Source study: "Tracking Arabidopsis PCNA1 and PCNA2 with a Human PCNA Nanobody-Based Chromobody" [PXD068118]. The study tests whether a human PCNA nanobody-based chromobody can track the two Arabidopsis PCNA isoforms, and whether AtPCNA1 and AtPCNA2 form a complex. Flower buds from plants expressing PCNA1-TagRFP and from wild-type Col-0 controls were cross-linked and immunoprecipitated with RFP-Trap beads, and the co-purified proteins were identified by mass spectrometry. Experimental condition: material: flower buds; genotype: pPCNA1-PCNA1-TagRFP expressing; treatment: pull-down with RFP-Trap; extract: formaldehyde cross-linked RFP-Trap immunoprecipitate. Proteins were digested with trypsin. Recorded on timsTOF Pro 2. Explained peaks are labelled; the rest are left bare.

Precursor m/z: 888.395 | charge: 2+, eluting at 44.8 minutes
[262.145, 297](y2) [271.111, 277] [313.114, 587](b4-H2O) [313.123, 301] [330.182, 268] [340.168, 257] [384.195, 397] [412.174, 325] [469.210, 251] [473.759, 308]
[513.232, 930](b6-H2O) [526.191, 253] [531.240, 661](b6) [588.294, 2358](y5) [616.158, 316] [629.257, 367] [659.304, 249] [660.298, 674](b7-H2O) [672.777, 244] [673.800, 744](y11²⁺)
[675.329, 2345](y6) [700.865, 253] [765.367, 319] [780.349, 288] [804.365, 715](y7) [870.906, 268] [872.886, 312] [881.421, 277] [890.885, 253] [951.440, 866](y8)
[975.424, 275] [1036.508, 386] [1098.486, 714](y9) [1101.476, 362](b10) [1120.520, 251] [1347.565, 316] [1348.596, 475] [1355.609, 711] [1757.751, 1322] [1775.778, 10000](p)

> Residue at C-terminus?
The residue is lysine (K).

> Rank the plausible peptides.
GGDTVTFM[Oxidation]FESPTQDK
Probability: 0.99